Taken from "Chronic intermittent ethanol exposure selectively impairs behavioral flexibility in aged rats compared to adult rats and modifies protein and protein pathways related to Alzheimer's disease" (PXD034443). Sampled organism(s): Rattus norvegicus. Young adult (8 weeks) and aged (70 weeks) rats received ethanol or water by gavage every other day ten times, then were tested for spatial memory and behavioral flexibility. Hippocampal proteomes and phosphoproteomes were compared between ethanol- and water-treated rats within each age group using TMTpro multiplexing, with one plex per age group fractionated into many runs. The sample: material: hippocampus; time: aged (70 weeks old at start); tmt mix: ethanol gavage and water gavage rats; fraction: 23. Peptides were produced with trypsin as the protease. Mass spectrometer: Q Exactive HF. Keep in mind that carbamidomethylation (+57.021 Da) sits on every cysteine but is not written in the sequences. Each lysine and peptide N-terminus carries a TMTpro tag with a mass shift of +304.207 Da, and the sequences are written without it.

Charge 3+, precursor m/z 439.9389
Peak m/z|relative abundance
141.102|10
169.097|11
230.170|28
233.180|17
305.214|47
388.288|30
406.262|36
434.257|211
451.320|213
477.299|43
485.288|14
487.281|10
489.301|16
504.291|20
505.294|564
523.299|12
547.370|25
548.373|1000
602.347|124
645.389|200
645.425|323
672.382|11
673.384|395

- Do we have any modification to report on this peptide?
  No, none.

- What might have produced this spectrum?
  EAPAPPK
Estimated probability: 98%

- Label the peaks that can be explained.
  y1 (451.32), y2 (548.37), y3 (645.43), b1 (434.26), b2 (505.29), b3 (602.35), b4 (673.38), b2-H2O (487.28), a1 (406.26), a2 (477.30), a4 (645.39), int(AP-CO) (141.10), int(AP) (169.10), cleaved tag (305.21)

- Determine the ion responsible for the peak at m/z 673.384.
  Peak m/z 673.384 -> b4: the first 4 residues (EAPA), charge 1+.

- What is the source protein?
  Large ribosomal subunit protein uL23 (Rpl23a, P62752), residues 8 to 14 (shared; other genes: 4).

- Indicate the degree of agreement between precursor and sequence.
  Since the calculated m/z is 439.9389, the error works out to 0.0 ppm.

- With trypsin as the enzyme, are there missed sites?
  No site was missed.